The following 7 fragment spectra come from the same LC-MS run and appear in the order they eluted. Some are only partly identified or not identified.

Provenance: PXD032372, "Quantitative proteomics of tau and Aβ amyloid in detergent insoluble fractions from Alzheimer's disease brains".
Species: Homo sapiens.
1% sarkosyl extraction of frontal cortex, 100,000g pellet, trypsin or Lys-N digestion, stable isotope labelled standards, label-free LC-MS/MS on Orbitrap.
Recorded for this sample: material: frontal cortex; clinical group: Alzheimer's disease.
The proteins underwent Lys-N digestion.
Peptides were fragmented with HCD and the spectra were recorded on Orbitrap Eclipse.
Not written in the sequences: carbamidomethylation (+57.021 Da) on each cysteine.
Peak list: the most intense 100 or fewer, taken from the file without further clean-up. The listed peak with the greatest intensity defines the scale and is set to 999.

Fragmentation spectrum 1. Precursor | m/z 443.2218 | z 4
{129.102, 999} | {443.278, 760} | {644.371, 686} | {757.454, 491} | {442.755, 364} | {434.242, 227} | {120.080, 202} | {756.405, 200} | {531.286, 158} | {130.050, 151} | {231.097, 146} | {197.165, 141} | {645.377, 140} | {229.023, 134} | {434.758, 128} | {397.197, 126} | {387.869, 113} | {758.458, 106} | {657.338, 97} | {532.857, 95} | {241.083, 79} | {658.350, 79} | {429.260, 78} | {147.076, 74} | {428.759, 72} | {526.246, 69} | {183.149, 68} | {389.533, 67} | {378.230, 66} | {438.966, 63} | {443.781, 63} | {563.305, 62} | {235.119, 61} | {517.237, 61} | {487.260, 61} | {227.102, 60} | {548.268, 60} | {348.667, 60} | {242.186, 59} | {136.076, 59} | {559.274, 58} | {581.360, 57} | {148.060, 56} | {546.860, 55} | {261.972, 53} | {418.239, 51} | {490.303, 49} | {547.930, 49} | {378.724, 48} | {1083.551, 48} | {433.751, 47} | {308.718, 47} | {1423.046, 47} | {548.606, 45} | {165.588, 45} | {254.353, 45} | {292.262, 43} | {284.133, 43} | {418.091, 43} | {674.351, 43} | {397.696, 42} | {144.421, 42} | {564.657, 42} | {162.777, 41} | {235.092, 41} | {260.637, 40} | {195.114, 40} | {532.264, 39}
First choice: KDSFKIEEPHEAKPD
Confidence: strong
Runners-up: none close
Peak identities:
120.080 → F immonium
227.102 → b2-NH3
231.097 → y2
348.667 → y6++
397.197 → y7++
397.696 → y7++ 13C
438.966 → prec-NH3++++
517.237 → y9-H2O++
526.246 → y9++
547.930 → y14+++
548.268 → y14+++ 13C
548.606 → y14+++ 13C2
559.274 → y5

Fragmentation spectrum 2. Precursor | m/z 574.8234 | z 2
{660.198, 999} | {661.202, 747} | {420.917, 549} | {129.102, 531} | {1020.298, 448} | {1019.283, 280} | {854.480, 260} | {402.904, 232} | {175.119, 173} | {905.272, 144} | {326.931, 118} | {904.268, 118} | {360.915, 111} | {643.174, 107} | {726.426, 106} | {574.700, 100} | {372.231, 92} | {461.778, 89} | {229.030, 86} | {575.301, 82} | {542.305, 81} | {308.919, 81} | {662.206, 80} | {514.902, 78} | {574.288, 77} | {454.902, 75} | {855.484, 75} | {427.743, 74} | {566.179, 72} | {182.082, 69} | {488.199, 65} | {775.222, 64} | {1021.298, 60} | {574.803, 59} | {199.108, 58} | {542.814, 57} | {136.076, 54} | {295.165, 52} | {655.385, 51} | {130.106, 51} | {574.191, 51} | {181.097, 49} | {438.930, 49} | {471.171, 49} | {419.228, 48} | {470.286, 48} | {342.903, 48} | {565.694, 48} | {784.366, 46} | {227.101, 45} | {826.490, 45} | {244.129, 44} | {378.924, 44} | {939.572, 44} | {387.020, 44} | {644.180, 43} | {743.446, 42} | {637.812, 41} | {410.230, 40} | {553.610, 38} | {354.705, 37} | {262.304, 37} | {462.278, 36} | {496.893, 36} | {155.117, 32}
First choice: KRLQEAQLY
Confidence: moderate
Runners-up: none close
Peak identities:
136.076 → Y immonium
182.082 → y1
295.165 → y2
354.705 → b6-H2O++
419.228 → b7-NH3++
427.743 → b7++
655.385 → b5
726.426 → b6
826.490 → a7
854.480 → b7
855.484 → b7 13C

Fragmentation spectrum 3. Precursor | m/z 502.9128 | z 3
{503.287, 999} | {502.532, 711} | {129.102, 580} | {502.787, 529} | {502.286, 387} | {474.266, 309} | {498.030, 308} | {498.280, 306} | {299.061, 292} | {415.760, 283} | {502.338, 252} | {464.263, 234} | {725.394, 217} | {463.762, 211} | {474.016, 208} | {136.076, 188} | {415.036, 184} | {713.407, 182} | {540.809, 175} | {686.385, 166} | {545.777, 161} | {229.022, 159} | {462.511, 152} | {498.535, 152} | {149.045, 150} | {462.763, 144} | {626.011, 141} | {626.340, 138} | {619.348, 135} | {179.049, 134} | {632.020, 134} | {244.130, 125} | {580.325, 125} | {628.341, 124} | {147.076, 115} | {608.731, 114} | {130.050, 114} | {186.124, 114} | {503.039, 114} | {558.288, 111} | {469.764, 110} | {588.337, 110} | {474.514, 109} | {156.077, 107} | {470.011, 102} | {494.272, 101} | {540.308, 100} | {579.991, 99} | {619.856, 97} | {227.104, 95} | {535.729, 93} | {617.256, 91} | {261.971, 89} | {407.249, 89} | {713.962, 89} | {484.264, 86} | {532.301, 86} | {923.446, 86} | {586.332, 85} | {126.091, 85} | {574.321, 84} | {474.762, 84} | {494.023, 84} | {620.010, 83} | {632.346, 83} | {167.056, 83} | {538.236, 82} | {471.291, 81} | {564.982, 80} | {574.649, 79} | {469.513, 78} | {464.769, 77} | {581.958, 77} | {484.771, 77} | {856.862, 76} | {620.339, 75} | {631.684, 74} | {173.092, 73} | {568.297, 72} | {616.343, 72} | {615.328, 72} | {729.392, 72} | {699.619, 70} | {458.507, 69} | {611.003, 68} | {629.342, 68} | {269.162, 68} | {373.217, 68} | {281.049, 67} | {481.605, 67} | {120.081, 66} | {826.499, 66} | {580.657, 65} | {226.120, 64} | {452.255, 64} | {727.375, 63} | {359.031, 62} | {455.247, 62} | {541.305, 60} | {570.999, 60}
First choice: not identified

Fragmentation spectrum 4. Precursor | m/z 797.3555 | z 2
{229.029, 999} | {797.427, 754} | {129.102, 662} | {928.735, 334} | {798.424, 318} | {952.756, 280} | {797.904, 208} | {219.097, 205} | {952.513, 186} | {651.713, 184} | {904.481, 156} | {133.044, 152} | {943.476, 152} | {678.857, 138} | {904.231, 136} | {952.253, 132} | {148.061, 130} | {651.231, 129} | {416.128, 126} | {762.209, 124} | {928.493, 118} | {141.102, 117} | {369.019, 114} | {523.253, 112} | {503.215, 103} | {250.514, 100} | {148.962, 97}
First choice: KIGLDTEGETCGNAE
Confidence: weak
Runners-up: none close
Peak identities:
133.044 → C(cam) immonium
148.061 → y1
219.097 → y2
651.231 → y6
943.476 → b9

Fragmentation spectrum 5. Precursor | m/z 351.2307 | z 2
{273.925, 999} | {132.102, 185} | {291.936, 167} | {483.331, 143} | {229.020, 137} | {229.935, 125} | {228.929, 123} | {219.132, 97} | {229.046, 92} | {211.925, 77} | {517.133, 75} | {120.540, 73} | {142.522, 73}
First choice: KLAGLSL
Confidence: weak
Runners-up: none close
Peak identities:
132.102 → y1
219.132 → y2
483.331 → b5

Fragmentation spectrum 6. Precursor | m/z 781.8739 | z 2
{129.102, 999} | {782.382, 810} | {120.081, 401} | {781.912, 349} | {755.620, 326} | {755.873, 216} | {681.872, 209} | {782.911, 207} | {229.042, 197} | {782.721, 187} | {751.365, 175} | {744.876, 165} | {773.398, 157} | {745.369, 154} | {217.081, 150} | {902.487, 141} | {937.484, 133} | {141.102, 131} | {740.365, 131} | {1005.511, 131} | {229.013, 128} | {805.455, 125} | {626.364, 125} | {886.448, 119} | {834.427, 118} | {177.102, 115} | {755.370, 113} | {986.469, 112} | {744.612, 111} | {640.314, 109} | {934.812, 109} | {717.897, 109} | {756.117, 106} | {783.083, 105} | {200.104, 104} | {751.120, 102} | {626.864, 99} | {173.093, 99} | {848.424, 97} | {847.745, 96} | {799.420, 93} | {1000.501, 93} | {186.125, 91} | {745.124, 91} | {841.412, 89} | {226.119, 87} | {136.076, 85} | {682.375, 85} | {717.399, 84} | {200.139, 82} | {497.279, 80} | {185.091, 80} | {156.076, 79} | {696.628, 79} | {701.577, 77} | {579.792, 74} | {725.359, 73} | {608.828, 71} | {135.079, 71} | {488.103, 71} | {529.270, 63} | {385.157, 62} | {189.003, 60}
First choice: none found

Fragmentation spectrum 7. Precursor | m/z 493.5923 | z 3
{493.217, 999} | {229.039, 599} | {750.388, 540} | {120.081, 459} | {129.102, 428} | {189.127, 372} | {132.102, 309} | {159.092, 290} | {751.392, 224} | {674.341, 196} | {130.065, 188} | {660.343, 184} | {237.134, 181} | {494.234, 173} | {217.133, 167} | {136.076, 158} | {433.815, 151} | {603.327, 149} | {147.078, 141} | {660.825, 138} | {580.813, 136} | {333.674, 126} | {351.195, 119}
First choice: KKDEDLFREWL
Confidence: strong
Runners-up: none close
Peak identities:
120.081 → F immonium
129.102 → b2++
132.102 → y1
159.092 → W immonium
603.327 → y4
674.341 → b10++
750.388 → y5
751.392 → y5 13C